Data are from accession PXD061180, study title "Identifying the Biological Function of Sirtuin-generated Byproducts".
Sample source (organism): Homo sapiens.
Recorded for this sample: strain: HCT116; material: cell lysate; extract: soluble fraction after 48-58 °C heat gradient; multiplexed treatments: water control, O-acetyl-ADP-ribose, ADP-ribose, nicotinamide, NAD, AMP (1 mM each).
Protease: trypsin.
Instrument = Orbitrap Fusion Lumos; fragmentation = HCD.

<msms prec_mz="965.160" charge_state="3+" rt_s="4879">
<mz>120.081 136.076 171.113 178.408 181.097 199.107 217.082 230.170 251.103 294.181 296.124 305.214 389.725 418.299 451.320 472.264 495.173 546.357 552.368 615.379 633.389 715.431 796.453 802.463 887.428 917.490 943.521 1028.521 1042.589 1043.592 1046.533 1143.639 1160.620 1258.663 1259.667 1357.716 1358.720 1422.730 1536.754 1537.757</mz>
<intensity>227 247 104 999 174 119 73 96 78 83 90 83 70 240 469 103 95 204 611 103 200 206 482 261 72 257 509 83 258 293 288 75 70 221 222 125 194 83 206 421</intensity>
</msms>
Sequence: (tmtpro)-IQSYFVTDYDPTIEDSYTK(tmtpro)
Estimated probability: 50%
Competing matches: (tmtpro)-LQSYFVTDYDPTIEDSYTK(tmtpro) [50%]
I/L variants: identical fragment masses.
Marked peaks (best match): 451.320: y1 | 552.368: y2 | 715.431: y3 | 802.463: y4 | 917.490: y5 | 1046.533: y6 | 1357.716: y9 | 418.299: b1 | 546.357: b2 | 633.389: b3 | 796.453: b4 | 943.521: b5 | 1042.589: b6 | 1143.639: b7 | 1258.663: b8 | 1536.754: b10 | 1028.521: y6-H2O | 615.379: b3-H2O | 171.113: int(PT-CO) | 181.097: int(PT-H2O) | 199.107: int(PT) | 217.082: int(TD) | 251.103: int(SY) | 495.173: int(TDYD) | 120.081: immonium F | 136.076: immonium Y | 305.214: cleaved tag | 1043.592: b6 iso1 | 1259.667: b8 iso1 | 1358.720: y9 iso1